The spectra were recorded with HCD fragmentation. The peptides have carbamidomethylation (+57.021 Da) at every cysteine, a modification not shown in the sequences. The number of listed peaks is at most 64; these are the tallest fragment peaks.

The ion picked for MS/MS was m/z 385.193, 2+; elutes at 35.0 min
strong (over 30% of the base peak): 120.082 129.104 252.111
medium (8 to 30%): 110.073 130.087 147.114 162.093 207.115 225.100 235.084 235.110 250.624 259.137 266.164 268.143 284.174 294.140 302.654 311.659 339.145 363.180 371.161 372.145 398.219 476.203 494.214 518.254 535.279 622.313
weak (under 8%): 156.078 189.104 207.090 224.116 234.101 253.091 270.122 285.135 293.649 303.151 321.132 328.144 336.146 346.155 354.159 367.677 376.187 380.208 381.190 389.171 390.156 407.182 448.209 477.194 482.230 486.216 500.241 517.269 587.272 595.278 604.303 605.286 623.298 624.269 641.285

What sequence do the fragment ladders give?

Precursor record: m/z 385.193 | charge 2+ | neutral mass 768.371 Da.

y series (read from the C-terminus; start 19.018, water plus a proton):
y1 147.114: +128.096 = K
y2 284.174: +137.060 = H
y3 398.219: +114.045 = N
y4 535.279: +137.060 = H
y5 622.313: +87.034 = S
Going from the last y ion to the whole peptide (MH+): 147.07 = F

b ladder from the N-terminus, baseline proton = 1.007:
b2 235.110: +234.103 = a gap consistent with A + Y, or F + S, or H + P
b4 486.216: +251.106 = a gap consistent with H + N
Step from the final b ion to the whole peptide (MH+ - H2O): 265.15 = a gap consistent with H + K

Sequence matched: FSHNHK (theoretical mass 768.367 Da).

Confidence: 99%
Explained peaks: immonium H 110.073 | immonium F 120.082 | y1-H2O 129.104 | y1-NH3 130.087 | y1 147.114 | int(SH-H2O) 207.090 | a2 207.115 | int(HN-CO) 224.116 | int(SH) 225.100 | b2 235.110 | int(HN) 252.111 | y2-H2O 266.164 | y4^2 268.143 | y2 284.174 | y5-H2O^2 302.654 | y5^2 311.659 | int(SHN-H2O) 321.132 | int(SHN) 339.145 | b3-H2O 354.159 | precursor-H2O^2 376.187 | y3-H2O 380.208 | y3-NH3 381.190 | int(HNH) 389.171 | y3 398.219 | int(SHNH) 476.203 | b4 486.216 | y4-H2O 517.269 | y4-NH3 518.254 | y4 535.279 | y5-H2O 604.303 | y5-NH3 605.286 | y5 622.313